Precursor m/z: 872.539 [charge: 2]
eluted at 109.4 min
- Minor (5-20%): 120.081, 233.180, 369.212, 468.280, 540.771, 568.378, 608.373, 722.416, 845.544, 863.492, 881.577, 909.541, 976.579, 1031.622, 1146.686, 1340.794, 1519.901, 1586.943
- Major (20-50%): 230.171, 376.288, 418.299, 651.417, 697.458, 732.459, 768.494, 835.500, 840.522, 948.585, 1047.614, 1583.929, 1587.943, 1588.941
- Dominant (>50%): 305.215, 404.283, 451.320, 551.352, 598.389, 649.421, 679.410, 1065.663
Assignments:
y_1: 451.320
y_2: 598.389
y_3: 697.458
y_4: 768.494
y_5: 881.577
y_7: 1065.663
y_9: 1340.794
b_1: 404.283
b_2: 551.352
b_3: 679.410
b_5: 863.492
b_6: 976.579
b_7: 1047.614
b_8: 1146.686
a_1: 376.288
a_3: 651.417
a_5: 835.500
a_6: 948.585
PSLA internal: 369.212
PSLAV internal: 468.280
immonium F: 120.081
intact tag: 305.215
Leading candidate: [TMTpro]-VFQPSLAVFK[TMTpro] [99%]
Modifications: a TMTpro tag on the N-terminus and a TMTpro tag on K10 | Elemental formula: C72[13C]14H136N14[15N]4O19 | Calculated monoisotopic mass: 1743.0580 Da | Matched intensity: 69% | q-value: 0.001 | From protein: DnaJ homolog subfamily C member 10 (DNAJC10, Q8IXB1) | Order not fixed by the main ion series: P4-S5

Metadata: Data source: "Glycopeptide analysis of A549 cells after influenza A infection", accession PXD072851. Conditions of this sample: organism: Homo sapiens; influenza A virus; strain: A549; material: cells; fraction: F14. Cleaved with trypsin. Precursors were fragmented using HCD.